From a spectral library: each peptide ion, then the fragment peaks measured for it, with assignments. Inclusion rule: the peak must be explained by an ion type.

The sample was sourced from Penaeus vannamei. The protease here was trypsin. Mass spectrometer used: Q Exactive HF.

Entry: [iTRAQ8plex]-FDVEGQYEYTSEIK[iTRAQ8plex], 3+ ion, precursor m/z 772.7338
102.055 | 10% [imm. E];
136.076 | 100% [imm. Y];
305.209 | 22% [whole tag];
451.314 | 69% [y1];
564.399 | 27% [y2];
567.306 | 18% [b2];
666.373 | 17% [b3];
780.473 | 17% [y4];
795.419 | 17% [b4];
852.436 | 8% [b5];
881.528 | 8% [y5];
980.494 | 38% [b6];
1143.568 | 9% [b7];
1272.603 | 17% [b8]
Match confidence: 0.99

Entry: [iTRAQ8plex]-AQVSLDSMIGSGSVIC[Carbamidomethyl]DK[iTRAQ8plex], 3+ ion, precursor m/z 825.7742
101.071 | 25% [imm. Q];
104.053 | 39% [imm. M];
376.245 | 23% [b1];
451.314 | 100% [y1];
504.301 | 29% [b2];
566.339 | 22% [y2];
603.374 | 48% [b3];
690.402 | 22% [b4];
726.370 | 76% [y3];
839.454 | 72% [y4];
918.515 | 37% [b6];
987.539 | 48% [b7-H2O];
1005.546 | 52% [b7];
1118.577 | 23% [b8-H2O];
1136.589 | 72% [b8];
1226.622 | 24% [y9]
Match confidence: 0.99

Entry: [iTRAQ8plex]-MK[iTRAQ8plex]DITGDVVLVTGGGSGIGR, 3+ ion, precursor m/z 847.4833
175.119 | 10% [y1];
434.777 | 4% [b2²⁺];
436.249 | 9% [b1];
492.290 | 45% [b3²⁺];
548.829 | 10% [b4²⁺];
599.357 | 7% [b5²⁺];
603.321 | 8% [y7];
660.340 | 27% [y8];
685.380 | 100% [b7²⁺];
734.914 | 47% [b8²⁺];
761.390 | 46% [y9];
784.449 | 39% [b9²⁺];
840.991 | 12% [b10²⁺];
860.459 | 32% [y10];
973.544 | 30% [y11];
1072.611 | 14% [y12];
1171.670 | 8% [y13];
1343.732 | 5% [y15];
1444.773 | 4% [y16];
1557.864 | 4% [y17];
1558.866 | 5% [y17 iso1]
Match confidence: 0.99

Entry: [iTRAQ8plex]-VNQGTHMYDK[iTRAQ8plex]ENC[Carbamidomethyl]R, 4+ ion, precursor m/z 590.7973
101.071 | 12% [imm. Q];
110.072 | 100% [imm. H];
175.119 | 14% [y1];
404.279 | 28% [b1];
471.259 | 14% [b6²⁺];
505.768 | 19% [y5²⁺];
518.322 | 18% [b2];
519.575 | 12% [y9³⁺];
586.297 | 13% [precursor-H2O⁴⁺];
586.543 | 24% [precursor-NH3⁴⁺];
586.795 | 19% [precursor-NH3⁴⁺ iso1];
644.816 | 27% [y7²⁺];
710.338 | 32% [y8²⁺];
778.866 | 16% [y9²⁺];
804.450 | 16% [b5]
Match confidence: 0.99